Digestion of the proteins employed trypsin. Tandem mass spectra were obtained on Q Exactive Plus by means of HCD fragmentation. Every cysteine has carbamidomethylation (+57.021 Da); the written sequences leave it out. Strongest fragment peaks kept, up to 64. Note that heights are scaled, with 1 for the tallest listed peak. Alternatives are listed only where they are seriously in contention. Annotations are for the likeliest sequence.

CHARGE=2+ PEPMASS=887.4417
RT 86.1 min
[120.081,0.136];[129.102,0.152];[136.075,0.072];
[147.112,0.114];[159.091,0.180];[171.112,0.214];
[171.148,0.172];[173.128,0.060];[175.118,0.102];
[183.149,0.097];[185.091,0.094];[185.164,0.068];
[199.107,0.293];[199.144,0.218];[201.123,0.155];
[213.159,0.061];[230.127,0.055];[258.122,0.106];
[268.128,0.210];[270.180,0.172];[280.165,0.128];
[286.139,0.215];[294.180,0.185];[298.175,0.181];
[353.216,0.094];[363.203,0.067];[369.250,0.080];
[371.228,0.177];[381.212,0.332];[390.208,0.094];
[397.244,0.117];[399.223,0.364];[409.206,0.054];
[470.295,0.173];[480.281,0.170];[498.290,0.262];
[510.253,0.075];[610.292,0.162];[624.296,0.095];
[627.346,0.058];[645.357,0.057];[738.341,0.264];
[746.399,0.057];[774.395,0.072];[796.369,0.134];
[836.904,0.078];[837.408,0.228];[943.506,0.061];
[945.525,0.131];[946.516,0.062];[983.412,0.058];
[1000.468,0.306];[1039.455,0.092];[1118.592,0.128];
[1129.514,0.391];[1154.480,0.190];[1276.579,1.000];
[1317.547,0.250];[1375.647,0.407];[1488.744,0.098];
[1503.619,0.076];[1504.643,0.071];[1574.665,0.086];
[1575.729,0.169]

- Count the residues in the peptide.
  It has 15 residues.

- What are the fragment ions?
  * 120.081 = immonium F
* 129.102 = y1-H2O
* 136.075 = immonium Y
* 147.112 = y1
* 171.112 = a2
* 173.128 = int(SL-CO)
* 185.091 = int(PS)
* 185.164 = int(LV-CO)
* 199.107 = b2
* 201.123 = int(SL)
* 213.159 = int(LV)
* 268.128 = b3-H2O
* 280.165 = int(PSL-H2O)
* 286.139 = b3
* 294.180 = y2
* 298.175 = int(PSL)
* 371.228 = a4
* 381.212 = b4-H2O
* 397.244 = int(PSLV)
* 399.223 = b4
* 409.206 = y3
* 470.295 = a5
* 480.281 = b5-H2O
* 498.290 = b5
* 510.253 = y4
* 624.296 = y5
* 627.346 = b6-H2O
* 645.357 = b6
* 738.341 = y6
* 774.395 = b7
* 836.904 = y14++
* 837.408 = y7
* 1000.468 = y8
* 1129.514 = y9
* 1276.579 = y10
* 1375.647 = y11
* 1488.744 = y12

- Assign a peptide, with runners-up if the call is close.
  TPSLVFEYVNNTDFK (almost certain, 99%)
Further peaks fit a co-eluting peptide: VVAWYDNEWGYSQR [z=2] - y1 175.118, b2 199.144, b3 270.180, y3 390.208, y5 610.292, y6 796.369, y8 1039.455, y9 1154.480, y10 1317.547, y11 1503.619, y12 1574.665